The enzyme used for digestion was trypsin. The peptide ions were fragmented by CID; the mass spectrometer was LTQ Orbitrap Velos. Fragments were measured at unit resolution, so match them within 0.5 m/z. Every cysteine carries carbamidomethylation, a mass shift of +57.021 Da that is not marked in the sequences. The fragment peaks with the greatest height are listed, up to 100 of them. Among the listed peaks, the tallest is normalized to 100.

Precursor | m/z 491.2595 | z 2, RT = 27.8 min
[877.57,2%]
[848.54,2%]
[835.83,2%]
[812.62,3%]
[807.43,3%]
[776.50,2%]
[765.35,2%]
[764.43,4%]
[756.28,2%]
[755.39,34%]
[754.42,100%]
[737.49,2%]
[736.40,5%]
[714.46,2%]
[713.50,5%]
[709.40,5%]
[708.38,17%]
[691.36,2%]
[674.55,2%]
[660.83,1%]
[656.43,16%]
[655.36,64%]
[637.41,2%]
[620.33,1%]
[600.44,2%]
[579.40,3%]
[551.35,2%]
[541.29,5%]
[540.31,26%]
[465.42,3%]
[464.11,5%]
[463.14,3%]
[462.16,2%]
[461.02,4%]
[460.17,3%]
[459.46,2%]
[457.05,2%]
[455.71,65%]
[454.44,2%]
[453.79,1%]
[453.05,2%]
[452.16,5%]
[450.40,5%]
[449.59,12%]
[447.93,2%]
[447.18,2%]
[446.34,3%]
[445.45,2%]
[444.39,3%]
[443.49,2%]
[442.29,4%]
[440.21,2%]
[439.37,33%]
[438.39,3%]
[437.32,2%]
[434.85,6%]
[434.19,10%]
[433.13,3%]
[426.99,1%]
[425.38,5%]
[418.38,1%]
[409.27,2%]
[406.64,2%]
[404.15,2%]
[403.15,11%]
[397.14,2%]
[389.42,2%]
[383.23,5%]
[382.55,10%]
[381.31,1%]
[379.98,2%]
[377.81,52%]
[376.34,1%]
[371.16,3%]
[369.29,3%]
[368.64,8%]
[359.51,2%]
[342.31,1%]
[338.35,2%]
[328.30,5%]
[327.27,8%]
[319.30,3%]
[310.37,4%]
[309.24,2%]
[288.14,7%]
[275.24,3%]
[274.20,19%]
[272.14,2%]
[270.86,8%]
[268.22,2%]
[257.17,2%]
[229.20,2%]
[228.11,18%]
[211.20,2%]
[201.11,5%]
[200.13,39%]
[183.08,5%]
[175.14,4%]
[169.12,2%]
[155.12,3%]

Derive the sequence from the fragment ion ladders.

The precursor is at m/z 491.2595, its charge is 2+, and its neutral mass is 980.504 Da.

The y-ion series, read from the C-terminus, with a start of 19.018 (water plus a proton):
y1 175.14: +156.12 = R
y2 274.20: +99.06 = V
y3 403.15: +128.95 = E
y4 540.31: +137.16 = H
y5 655.36: +115.05 = D
y6 754.42: +99.06 = V
Last y ion to whole peptide (MH+): 227.09 = maybe A + R, or K/Q + V, or L/I + N; order not shown

With a proton (1.007) as the starting point, the b ladder from the N-terminus reads:
b2 228.11: +227.10 = maybe A + R, or K/Q + V, or L/I + N; order not shown
b3 327.27: +99.16 = V
b4 442.29: +115.02 = D
b5 579.40: +137.11 = H
b6 708.38: +128.98 = E
b7 807.43: +99.05 = V
Interval from the last b ion to the full peptide (MH+ less H2O): 156.07 = R

Result: [gap 227.10]VDHEVR, incomplete where a mass is shown.

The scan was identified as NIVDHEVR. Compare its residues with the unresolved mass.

227.10 Da is NI, whose residues add up to 227.127.
Whole peptide: calculated 980.504 Da, measured 980.504.

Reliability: 0.99
Fragment ions:
175.14 → y1
200.13 → a2
211.20 → b2-NH3
228.11 → b2
274.20 → y2
309.24 → b3-H2O
327.27 → b3
377.81 → y6++
403.15 → y3
404.15 → y3 13C
434.19 → y7++
442.29 → b4
540.31 → y4
541.29 → y4 13C
579.40 → b5
637.41 → y5-H2O
655.36 → y5
656.43 → y5 13C
691.36 → b6-NH3
708.38 → b6
709.40 → b6 13C
736.40 → y6-H2O
737.49 → y6-H2O 13C
754.42 → y6
755.39 → y6 13C
807.43 → b7